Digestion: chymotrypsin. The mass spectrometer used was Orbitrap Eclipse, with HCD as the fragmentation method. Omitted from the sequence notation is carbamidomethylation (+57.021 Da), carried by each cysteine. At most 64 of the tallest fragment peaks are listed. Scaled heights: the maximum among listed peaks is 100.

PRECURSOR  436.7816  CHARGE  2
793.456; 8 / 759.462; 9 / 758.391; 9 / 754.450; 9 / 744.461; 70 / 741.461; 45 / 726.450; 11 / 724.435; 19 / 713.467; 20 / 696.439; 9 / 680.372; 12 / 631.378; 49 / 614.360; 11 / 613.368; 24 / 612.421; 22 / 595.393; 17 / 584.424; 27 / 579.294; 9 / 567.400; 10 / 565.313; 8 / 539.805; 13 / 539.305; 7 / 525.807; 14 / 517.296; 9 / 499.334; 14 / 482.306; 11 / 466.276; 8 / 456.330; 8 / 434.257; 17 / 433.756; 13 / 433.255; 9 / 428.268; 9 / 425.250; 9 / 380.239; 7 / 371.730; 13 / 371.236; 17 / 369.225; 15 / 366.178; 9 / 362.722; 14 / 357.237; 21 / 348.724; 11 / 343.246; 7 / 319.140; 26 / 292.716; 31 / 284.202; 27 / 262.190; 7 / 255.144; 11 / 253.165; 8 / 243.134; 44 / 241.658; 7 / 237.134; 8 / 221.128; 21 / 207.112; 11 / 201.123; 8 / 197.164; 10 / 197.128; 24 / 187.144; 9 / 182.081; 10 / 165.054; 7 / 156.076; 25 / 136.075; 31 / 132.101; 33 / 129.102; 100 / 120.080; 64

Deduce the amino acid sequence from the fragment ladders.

The precursor ion at m/z 436.7816 carries charge 2+, so its neutral mass is 871.549 Da.

Beginning at water plus a proton (19.018), read the y ions from the C-terminus:
y1 132.101: +113.083 = L/I
y? 631.378: +499.277 = unidentified residues
y? 744.461: +113.083 = L/I
From the final y ion to the full peptide (MH+): 128.09 = K

b fragments, read from the N-terminus, starting with one proton (1.007):
b? 499.334: +498.327 = unidentified residues
b? 612.421: +113.087 = L/I
b? 741.461: +129.040 = E
Remaining mass between the last b ion and MH+ - H2O: 113.08 = L/I

Given the precursor mass, the b ion at 499.334 and the y ion at 631.378 break bonds that are 257.15 apart: a gap that fits E + K, or R + T (order open)

Partial sequence: KL{257.15}LEL. L is written for L/I.

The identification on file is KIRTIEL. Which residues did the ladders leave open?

257.15 = RT (calculated 257.149)
Its calculated mass is 871.549 Da, and the precursor gives 871.549.

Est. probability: 99%
Peak labels: 132.101 -> y1 | 631.378 -> y5 | 744.461 -> y6 | 499.334 -> b4 | 612.421 -> b5 | 741.461 -> b6 | 371.236 -> b6++ | 243.134 -> y2-H2O | 613.368 -> y5-H2O | 614.360 -> y5-NH3 | 726.450 -> y6-H2O | 482.306 -> b4-NH3 | 241.658 -> b4-NH3++ | 595.393 -> b5-NH3 | 724.435 -> b6-NH3 | 362.722 -> b6-NH3++ | 584.424 -> a5 | 713.467 -> a6 | 428.268 -> p-NH3++